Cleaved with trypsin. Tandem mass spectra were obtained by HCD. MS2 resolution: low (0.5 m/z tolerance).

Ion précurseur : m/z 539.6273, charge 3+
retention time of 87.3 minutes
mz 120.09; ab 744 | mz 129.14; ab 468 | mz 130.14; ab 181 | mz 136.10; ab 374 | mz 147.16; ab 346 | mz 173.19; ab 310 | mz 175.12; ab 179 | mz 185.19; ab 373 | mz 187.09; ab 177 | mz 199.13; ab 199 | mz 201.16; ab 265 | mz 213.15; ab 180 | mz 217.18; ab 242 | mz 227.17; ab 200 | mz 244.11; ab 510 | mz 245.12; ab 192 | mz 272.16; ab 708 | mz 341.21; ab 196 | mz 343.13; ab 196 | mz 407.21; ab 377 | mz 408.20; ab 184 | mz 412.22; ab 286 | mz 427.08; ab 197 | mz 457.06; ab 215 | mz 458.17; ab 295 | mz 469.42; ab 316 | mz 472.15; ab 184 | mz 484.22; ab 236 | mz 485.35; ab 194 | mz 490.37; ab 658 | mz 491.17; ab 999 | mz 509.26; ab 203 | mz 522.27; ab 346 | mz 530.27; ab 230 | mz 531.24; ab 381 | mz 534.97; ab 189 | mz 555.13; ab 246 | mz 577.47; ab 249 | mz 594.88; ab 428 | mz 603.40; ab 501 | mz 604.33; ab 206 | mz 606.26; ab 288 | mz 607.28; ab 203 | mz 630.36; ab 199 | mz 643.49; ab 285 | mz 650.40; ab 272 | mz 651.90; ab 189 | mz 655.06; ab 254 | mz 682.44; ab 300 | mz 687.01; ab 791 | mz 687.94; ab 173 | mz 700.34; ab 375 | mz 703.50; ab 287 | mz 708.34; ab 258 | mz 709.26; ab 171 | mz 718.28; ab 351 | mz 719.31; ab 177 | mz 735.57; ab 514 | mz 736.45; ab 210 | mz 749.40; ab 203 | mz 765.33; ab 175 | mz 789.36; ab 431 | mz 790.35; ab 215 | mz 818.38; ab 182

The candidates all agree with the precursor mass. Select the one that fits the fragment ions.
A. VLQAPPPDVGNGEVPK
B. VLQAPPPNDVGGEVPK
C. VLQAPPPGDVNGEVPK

A; VLQAPPPDVGNGEVPK. b and y ions matched to peaks: 16 for A, 13 for B and 14 for C.

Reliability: firm, 99%
Fragment matches:
y1-H2O	129.14
y1	147.16
a2	185.19
b2	213.15
y2-NH3	227.17
y2	244.11
b3	341.21
y3	343.13
b4	412.22
y9²⁺	458.17
y4	472.15
b5	509.26
y11²⁺	555.13
y12²⁺	603.40
b6	606.26
y6	643.49
y7	700.34
b8	818.38